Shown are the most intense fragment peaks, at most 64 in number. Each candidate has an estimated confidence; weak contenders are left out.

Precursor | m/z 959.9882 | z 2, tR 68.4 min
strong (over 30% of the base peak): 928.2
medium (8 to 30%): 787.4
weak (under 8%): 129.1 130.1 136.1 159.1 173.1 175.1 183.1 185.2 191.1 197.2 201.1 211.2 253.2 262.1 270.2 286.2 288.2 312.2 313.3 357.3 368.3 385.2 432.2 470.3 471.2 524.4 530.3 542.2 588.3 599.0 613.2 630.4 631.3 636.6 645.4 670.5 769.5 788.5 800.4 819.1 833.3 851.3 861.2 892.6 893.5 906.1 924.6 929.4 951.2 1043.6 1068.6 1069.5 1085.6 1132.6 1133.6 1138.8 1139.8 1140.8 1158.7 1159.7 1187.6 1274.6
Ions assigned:
b2-NH3	253.2
b2	270.2
b3-NH3	368.3
b3	385.2
y7	787.4
y7 13C	788.5
precursor-H2O++	951.2
b9	1132.6
b9 13C	1133.6
Candidate sequences:
1. LRDLM[+15.9949]SWVDRPITETA (confidence 99%)
PTMs: oxidation on M5 | Explained intensity: 14% | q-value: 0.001 | Source protein: Ketol-acid reductoisomerase (NADP(+)) (ilvC, A0QUX8) | Species: Mycolicibacterium smegmatis | Stretches of unproven order: L1-R2, L4-D9, R10-A16

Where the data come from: Taxonomy: Mycolicibacterium smegmatis. Digestion protease: trypsin. Acquired on Orbitrap Fusion. The fragment scans are low resolution (about ±0.5 m/z).